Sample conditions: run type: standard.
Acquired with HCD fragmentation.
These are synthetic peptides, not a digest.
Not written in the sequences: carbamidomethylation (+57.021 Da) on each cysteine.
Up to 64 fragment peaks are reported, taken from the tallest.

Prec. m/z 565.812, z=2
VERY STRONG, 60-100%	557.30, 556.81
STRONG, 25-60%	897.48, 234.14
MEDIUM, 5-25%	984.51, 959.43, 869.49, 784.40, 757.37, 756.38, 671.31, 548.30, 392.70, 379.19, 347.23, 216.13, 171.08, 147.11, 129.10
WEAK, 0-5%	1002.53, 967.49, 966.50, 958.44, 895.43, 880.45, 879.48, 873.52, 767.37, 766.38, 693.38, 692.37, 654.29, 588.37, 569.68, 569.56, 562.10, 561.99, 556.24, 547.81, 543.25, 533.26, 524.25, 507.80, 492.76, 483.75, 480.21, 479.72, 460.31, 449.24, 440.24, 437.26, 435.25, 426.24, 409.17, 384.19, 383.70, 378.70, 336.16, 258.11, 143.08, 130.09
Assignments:
ion	m/z
p-NH3++	557.30
p-H2O++	556.81
y2	234.14
b7	897.48
b6	784.40
b8	984.51
y1	147.11
b6++	392.70
y1-H2O	129.10
y2-H2O	216.13
y3	347.23
a7	869.49
b5	671.31
b8++	492.76
y1-NH3	130.09
b5++	336.16
b7-NH3	880.45
b8-H2O++	483.75
b4	543.25
b6-NH3	767.37
b7++	449.24
y7++	437.26
b6-H2O++	383.70
y4	460.31
y5	588.37
b5-NH3	654.29
b6-NH3++	384.19
b2	258.11
b7-H2O	879.48
b7-H2O++	440.24
b8-H2O	966.50
y7	873.52
b8-NH3	967.49
b6-H2O	766.38
Interpretation: QEREQLISK, probability 0.99
Calculated monoisotopic mass: 1129.6091 Da
Explained intensity: 81%
Bond coverage: 6 of 8
Precursor neutral mass: 1129.609 Da
Order not fixed by the main ion series: Q1-E2, R3-E4